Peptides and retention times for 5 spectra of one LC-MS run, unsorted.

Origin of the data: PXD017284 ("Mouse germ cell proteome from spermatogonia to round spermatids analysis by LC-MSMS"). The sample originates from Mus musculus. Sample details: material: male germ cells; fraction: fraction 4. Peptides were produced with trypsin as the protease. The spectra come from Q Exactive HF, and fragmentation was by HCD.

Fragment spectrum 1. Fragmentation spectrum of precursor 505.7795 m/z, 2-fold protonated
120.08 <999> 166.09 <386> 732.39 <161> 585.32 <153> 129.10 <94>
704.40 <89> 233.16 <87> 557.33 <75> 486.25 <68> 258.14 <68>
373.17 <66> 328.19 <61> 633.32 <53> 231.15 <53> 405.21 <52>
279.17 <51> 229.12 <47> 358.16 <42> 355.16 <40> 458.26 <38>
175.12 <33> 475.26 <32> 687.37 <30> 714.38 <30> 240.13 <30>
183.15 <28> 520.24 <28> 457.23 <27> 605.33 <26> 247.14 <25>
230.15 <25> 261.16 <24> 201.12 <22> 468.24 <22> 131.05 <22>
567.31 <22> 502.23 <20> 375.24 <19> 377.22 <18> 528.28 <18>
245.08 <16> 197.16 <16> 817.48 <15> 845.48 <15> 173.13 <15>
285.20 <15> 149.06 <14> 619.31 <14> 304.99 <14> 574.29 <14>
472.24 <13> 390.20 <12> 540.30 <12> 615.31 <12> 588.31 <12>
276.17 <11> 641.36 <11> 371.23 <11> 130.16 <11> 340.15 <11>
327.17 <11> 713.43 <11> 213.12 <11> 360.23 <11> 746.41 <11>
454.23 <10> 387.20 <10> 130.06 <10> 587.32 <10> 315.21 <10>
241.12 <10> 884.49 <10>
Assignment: KEDLVFIF, confident
Marked peaks: imm. F at 120.08, y_1 at 166.09, int. DL-CO at 201.12, int. DL at 229.12, a_2 at 230.15, b_2-H2O at 240.13, b_2-NH3 at 241.12, int. ED at 245.08, int. VF at 247.14, b_2 at 258.14, y_2-H2O at 261.16, y_2 at 279.17, int. DLV at 328.19, int. EDL-H2O at 340.15, b_3-H2O at 355.16, int. EDL at 358.16, int. LVF at 360.23, b_3 at 373.17, int. EDLV at 457.23, a_4 at 458.26, b_4-H2O at 468.24, int. DLVF at 475.26, b_4 at 486.25, a_5 at 557.33, b_5-H2O at 567.31, b_5 at 585.32, a_6 at 704.40, b_6-H2O at 714.38, b_6 at 732.39, a_7 at 817.48, b_7 at 845.48
tR = 80.7 min

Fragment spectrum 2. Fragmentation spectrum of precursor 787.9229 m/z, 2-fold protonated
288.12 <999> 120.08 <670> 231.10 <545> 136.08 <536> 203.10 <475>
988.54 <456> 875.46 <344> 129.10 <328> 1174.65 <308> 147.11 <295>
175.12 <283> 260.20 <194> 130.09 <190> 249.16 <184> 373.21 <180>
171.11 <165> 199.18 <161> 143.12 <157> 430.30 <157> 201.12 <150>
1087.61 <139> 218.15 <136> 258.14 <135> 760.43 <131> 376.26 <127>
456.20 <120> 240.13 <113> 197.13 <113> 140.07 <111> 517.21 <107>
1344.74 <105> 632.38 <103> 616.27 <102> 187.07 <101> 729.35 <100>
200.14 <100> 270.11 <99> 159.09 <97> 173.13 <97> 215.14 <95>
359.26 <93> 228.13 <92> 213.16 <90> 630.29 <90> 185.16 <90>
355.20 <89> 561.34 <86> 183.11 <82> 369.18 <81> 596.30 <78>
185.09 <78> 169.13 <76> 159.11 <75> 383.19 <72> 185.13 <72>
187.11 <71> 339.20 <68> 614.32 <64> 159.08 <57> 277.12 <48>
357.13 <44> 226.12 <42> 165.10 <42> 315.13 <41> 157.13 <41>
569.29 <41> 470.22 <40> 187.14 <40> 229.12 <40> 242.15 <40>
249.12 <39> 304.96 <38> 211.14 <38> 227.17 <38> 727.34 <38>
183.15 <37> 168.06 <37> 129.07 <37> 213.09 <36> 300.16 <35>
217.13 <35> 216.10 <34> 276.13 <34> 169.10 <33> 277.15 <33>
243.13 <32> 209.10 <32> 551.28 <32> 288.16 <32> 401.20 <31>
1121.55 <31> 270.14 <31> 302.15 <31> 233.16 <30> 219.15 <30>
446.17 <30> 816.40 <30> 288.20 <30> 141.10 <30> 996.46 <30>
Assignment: TEGLSVLN[+0.9840]QAMAVIK, confident
Marked peaks: y_1-H2O at 129.10, y_1-NH3 at 130.09, int. GL-CO at 143.12, y_1 at 147.11, int. EG-CO at 159.08, int. SV-CO at 159.11, int. SV-H2O at 169.10, int. GL at 171.11, int. LS-CO at 173.13, int. LS-H2O at 183.11, int. VL-CO at 185.16, int. EG at 187.07, int. SV at 187.11, int. LS at 201.12, a_2 at 203.10, b_2-H2O at 213.09, int. VL at 213.16, int. LN[+0.9840] at 229.12, b_2 at 231.10, int. GLS-H2O at 240.13, int. GLS at 258.14, y_2 at 260.20, b_3-H2O at 270.11, b_3 at 288.12, int. EGL at 300.16, int. MAV at 302.15, int. N[+0.9840]QA at 315.13, y_3 at 359.26, a_4 at 373.21, b_4-H2O at 383.19, b_4 at 401.20, y_4 at 430.30, int. N[+0.9840]QAM at 446.17, b_5-H2O at 470.22, y_5 at 561.34, b_6-H2O at 569.29, y_6 at 632.38, y_7 at 760.43, y_8 at 875.46, y_9 at 988.54, y_10 at 1087.61, y_11 at 1174.65, y_13 at 1344.74
tR = 81.7 min

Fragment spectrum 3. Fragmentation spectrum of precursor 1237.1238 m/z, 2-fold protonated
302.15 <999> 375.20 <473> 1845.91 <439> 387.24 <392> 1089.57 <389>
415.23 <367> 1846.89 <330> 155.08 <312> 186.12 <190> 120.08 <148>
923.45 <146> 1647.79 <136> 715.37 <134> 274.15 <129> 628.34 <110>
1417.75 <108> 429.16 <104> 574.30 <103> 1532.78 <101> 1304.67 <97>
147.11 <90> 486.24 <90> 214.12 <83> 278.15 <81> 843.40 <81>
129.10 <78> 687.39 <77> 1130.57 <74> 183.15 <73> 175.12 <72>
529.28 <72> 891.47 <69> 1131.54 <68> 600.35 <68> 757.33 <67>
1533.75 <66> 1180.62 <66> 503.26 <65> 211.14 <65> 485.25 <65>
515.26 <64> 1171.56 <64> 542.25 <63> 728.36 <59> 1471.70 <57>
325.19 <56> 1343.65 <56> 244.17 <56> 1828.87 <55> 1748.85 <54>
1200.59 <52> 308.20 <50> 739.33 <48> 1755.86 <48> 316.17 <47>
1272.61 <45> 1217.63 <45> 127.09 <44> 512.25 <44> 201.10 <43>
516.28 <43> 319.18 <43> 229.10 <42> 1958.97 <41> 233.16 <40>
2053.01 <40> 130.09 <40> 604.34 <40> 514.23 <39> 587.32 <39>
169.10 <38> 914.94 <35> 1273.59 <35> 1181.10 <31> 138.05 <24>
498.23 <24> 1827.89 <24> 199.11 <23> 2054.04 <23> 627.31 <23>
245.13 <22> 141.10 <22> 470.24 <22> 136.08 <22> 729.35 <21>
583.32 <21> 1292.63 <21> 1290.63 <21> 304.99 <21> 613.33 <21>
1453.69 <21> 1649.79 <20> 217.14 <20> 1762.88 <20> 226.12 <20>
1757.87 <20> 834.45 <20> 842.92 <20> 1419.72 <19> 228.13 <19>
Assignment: NVPGFLPTN[+0.9840]DLSQPTGFLAQPMK, fairly confident
Marked peaks: imm. F at 120.08, y_1-H2O at 129.10, y_1-NH3 at 130.09, y_1 at 147.11, a_2 at 186.12, b_2 at 214.12, y_2 at 278.15, int. PGF at 302.15, y_3 at 375.20, int. PGFL at 415.23, int. PTN[+0.9840]D at 429.16, y_4-H2O at 485.25, y_4-NH3 at 486.24, b_5-NH3 at 498.23, y_4 at 503.26, b_5 at 515.26, int. PTGFL at 516.28, int. PTN[+0.9840]DL at 542.25, y_5 at 574.30, int. PTGFLA at 587.32, a_6 at 600.35, int. PGFLPT at 613.33, b_6 at 628.34, y_6 at 687.39, y_7 at 834.45, y_8 at 891.47, y_17-NH3++ at 914.94, y_17++ at 923.45, y_10 at 1089.57, y_21++ at 1130.57, y_11-NH3 at 1200.59, y_11 at 1217.63, y_12 at 1304.67, y_13 at 1417.75, y_14 at 1532.78, y_15 at 1647.79, y_16 at 1748.85, y_17-H2O at 1827.89, y_17-NH3 at 1828.87, y_17 at 1845.91, y_18 at 1958.97
tR = 80.0 min

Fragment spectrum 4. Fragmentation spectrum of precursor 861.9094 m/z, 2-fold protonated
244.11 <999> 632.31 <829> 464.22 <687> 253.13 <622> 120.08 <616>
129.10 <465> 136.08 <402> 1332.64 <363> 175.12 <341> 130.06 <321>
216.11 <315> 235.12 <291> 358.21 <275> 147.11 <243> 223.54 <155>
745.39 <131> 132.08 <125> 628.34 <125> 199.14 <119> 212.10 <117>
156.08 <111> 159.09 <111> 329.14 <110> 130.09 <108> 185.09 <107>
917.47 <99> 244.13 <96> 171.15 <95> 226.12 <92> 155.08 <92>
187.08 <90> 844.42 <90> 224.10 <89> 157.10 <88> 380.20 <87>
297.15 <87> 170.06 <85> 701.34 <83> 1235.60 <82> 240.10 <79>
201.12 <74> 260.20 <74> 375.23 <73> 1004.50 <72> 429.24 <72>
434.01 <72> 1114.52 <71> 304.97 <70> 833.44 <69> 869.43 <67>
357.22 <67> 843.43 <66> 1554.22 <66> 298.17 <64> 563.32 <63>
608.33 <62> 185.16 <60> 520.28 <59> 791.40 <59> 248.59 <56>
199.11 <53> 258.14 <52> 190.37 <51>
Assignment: GWFPSGSSTALPAPNPH, confident
Marked peaks: imm. F at 120.08, y_1 at 156.08, int. PS-CO at 157.10, imm. W at 159.09, int. PS at 185.09, int. PN at 212.10, a_2 at 216.11, y_2-H2O at 235.12, b_2 at 244.11, y_2 at 253.13, int. PSGS at 329.14, y_4 at 464.22, y_6 at 632.31, y_7 at 745.39, y_9 at 917.47, y_10 at 1004.50, y_13 at 1235.60, y_14 at 1332.64
tR = 65.3 min

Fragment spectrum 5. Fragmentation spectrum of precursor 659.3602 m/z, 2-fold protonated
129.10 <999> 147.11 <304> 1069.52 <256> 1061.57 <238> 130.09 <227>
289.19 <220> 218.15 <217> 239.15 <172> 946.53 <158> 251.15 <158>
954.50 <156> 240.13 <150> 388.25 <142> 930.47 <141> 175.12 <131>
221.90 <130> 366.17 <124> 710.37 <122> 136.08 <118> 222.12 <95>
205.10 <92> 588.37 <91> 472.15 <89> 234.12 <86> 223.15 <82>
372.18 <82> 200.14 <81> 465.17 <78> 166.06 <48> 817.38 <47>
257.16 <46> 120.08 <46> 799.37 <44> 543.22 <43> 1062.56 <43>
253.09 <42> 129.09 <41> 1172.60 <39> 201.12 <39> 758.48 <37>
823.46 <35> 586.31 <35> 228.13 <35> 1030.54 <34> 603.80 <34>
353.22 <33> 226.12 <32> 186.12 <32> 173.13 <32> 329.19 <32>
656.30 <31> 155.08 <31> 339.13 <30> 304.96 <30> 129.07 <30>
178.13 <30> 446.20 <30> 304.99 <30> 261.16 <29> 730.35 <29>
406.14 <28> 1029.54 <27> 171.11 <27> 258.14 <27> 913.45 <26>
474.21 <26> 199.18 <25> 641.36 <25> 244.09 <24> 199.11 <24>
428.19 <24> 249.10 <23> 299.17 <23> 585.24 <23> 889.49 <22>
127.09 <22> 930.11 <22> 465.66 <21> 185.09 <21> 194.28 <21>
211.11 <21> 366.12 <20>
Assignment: KQN[+0.9840]GMGLSIVAAK, confident
Marked peaks: y_1-H2O at 129.10, y_1-NH3 at 130.09, y_1 at 147.11, y_2-H2O at 200.14, y_2-NH3 at 201.12, y_2 at 218.15, b_2-H2O at 239.15, b_2-NH3 at 240.13, b_2 at 257.16, y_3 at 289.19, b_3 at 372.18, y_4 at 388.25, b_5-NH3 at 543.22, b_12++ at 586.31, y_6 at 588.37, b_7 at 730.35, y_8 at 758.48, b_8-H2O at 799.37, b_8 at 817.38, b_9-NH3 at 913.45, b_9 at 930.47, y_10 at 946.53, b_10 at 1029.54, b_10 13C at 1030.54, y_11 at 1061.57, y_12-NH3 at 1172.60
tR = 42.8 min